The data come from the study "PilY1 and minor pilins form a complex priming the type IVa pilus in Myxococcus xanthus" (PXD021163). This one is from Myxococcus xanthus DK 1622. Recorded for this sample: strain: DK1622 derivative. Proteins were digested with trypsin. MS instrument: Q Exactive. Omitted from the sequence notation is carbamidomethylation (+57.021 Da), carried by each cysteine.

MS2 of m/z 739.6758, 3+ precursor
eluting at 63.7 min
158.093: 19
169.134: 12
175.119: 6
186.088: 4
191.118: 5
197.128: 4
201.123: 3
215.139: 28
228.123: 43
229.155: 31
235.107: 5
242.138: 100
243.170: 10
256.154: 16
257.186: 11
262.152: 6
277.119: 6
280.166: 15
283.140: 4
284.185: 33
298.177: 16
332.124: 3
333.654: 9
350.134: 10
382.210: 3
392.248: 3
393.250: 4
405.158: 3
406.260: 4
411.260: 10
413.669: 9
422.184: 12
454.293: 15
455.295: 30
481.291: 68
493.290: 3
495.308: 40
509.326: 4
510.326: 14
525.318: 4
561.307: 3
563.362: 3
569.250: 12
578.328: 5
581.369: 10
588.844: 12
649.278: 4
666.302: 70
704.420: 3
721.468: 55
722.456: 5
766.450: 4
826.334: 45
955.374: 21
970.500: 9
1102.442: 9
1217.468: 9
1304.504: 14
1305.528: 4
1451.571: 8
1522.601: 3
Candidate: NAPVTIVAFSDFECPFCSR, near certain
Precursor mass error: +1.1 ppm | Intensity explained: 38% | Bond coverage: 15 of 18 | From protein: DSBA-like thioredoxin domain protein (MXAN_3206, Q1D7G6) | Protein's organism: Myxococcus xanthus | Order not fixed by the main ion series: N1-A2, T5-V7
Assignments:
* 175.119 = y1
* 262.152 = y2
* 422.184 = y3
* 569.250 = y4
* 666.302 = y5
* 333.654 = y5^2
* 826.334 = y6
* 413.669 = y6^2
* 955.374 = y7
* 1102.442 = y8
* 1217.468 = y9
* 1304.504 = y10
* 1451.571 = y11
* 1522.601 = y12
* 186.088 = b2
* 283.140 = b3
* 382.210 = b4
* 766.450 = b8
* 405.158 = y3-17
* 649.278 = y5-17
* 578.328 = b6-18
* 158.093 = a2
* 280.166 = int(PVT-18)
* 298.177 = int(PVT)
* 332.124 = int(FSD-18)
* 350.134 = int(FSD)
* 411.260 = int(PVTI)
* 510.326 = int(PVTIV)
* 581.369 = int(PVTIVA)